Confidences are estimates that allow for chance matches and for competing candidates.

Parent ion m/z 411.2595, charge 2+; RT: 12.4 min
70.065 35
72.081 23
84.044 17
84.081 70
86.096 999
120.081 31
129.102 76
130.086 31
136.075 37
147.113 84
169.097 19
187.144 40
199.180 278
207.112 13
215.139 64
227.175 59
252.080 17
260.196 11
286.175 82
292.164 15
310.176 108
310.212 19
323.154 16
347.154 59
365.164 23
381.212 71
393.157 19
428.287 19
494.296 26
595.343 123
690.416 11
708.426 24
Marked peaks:
y1 +K: 147.113
y2 +Y: 310.176
y3 +A: 381.212
y4 +L: 494.296
y5 +T: 595.343
y6 +L: 708.426
b2 +LL: 227.175
y1-H2O: 129.102
y1-NH3: 130.086
y2-H2O: 292.164
y6-H2O: 690.416
b3-H2O: 310.212
a2: 199.180
internal LT-CO: 187.144
internal LT: 215.139
internal TLA: 286.175
immonium K-NH3: 84.081
immonium L/I: 86.096
immonium Y: 136.075
Ranking:
1) LLTLAYK | 99%
Elemental formula: C40H68N8O10
Monoisotopic mass: 820.5058 Da
Precursor neutral mass: 820.504 Da

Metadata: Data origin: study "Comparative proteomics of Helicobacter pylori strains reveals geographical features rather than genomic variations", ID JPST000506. Sample conditions: organism: Helicobacter pylori. The enzyme used for digestion was trypsin.